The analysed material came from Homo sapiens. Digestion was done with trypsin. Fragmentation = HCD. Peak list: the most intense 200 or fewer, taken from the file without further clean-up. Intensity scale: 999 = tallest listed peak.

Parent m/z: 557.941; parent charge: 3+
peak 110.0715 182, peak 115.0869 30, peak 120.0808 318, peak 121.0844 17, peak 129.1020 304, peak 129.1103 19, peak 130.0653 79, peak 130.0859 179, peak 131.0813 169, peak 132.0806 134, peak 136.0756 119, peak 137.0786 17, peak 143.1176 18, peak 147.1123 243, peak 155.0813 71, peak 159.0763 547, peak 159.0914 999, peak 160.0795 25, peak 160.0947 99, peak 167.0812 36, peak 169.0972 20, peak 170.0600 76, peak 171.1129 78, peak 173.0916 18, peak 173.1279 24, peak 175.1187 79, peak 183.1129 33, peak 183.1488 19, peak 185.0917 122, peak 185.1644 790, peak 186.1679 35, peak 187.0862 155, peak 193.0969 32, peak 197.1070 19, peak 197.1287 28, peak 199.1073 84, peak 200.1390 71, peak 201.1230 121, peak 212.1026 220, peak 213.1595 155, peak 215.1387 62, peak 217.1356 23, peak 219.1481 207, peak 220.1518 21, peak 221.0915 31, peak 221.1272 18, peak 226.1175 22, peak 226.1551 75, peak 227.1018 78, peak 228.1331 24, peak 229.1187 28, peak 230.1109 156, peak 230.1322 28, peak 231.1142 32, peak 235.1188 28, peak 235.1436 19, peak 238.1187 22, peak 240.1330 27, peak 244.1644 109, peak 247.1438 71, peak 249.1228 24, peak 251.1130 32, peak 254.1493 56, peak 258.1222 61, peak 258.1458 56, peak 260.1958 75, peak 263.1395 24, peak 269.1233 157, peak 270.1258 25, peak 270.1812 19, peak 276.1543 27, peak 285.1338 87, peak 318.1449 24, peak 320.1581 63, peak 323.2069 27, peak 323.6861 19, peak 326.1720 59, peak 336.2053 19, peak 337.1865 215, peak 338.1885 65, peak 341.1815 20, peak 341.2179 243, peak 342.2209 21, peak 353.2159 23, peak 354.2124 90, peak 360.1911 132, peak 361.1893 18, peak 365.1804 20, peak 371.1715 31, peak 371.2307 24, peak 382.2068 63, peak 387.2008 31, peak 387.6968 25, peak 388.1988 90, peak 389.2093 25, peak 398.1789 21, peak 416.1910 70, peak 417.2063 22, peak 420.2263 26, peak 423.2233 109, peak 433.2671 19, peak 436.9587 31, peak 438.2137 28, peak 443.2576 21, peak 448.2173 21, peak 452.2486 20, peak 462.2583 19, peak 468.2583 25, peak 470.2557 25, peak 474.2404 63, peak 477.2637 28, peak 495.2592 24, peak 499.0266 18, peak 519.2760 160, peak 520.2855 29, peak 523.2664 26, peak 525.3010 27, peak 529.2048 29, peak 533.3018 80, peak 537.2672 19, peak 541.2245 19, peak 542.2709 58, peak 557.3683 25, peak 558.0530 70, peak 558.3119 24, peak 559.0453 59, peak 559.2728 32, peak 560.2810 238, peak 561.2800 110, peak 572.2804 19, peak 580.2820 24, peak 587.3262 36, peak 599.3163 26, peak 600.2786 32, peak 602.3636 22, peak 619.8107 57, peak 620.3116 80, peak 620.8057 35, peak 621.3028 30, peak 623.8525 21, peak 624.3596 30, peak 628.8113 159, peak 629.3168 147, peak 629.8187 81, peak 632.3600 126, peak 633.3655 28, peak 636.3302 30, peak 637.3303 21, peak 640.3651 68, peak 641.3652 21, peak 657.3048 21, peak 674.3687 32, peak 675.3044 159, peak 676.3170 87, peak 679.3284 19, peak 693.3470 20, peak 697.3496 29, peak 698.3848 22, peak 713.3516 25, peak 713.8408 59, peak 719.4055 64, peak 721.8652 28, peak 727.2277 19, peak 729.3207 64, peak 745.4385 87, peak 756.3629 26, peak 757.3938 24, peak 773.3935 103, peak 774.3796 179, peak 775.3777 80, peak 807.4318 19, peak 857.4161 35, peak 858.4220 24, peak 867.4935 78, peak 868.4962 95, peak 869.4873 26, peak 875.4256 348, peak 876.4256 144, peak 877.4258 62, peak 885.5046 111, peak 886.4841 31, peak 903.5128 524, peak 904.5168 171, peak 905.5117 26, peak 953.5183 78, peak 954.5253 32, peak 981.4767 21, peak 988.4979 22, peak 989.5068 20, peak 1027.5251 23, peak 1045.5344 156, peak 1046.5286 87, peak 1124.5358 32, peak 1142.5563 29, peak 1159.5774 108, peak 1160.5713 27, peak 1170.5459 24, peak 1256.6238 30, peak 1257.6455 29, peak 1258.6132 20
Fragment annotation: y1 = 147.1123 | y2 = 276.1543 | y3 = 423.2233 | y4 = 560.2810 | y5 = 675.3044 | y6 = 774.3796 | y6^2 = 387.6968 | y7 = 875.4256 | y7^2 = 438.2137 | y8 = 988.4979 | y9 = 1045.5344 | y9^2 = 523.2664 | y10 = 1159.5774 | y10^2 = 580.2820 | y11 = 1256.6238 | y11^2 = 628.8113 | y12^2 = 721.8652 | b2 = 159.0763 | b3 = 230.1109 | b4 = 416.1910 | y1-H2O = 129.1020 | y1-NH3 = 130.0859 | y2-H2O = 258.1458 | y2-NH3^2 = 130.0653 | y4-H2O = 542.2709 | y5-H2O = 657.3048 | y6-H2O = 756.3629 | y7-H2O = 857.4161 | y9-H2O = 1027.5251 | y10-NH3 = 1142.5563 | y11-H2O^2 = 619.8107 | y11-NH3^2 = 620.3116 | y12-NH3^2 = 713.3516 | b3-H2O = 212.1026 | b4-H2O = 398.1789 | a2 = 131.0813 | a4 = 388.1988 | int GL-CO = 143.1176 | int GL = 171.1129 | int TV-CO = 173.1279 | int TV-H2O = 183.1129 | int LT-H2O = 197.1287 | int TV = 201.1230 | int LT = 215.1387 | int AW = 258.1222 | int PNG = 269.1233 | int HF = 285.1338 | int GLTV = 371.2307 | int PNGL = 382.2068 | int DHFE = 529.2048 | Imm-H = 110.0715 | Imm-F = 120.0808 | Imm-W = 159.0914 | Imm-F M+1 = 121.0844 | b2 M+1 = 160.0795 | Imm-W M+1 = 160.0947 | b3 M+1 = 231.1142 | int PNG M+1 = 270.1258 | y4 M+1 = 561.2800 | y11^2 M+1 = 629.3168 | y11^2 M+2 = 629.8187 | y6 M+1 = 775.3777 | y7-H2O M+1 = 858.4220 | y7 M+1 = 876.4256 | y7 M+2 = 877.4258 | y8 M+1 = 989.5068 | y9 M+1 = 1046.5286 | y10 M+1 = 1160.5713
Proposed peptide: TGAWPNGLTVDHFEK
Confidence: 99%
Calculated monoisotopic mass: 1670.8053 Da
Bond coverage: 13 of 14
Neutral mass: 1670.801 Da
Residues the ladder does not order: T1-G2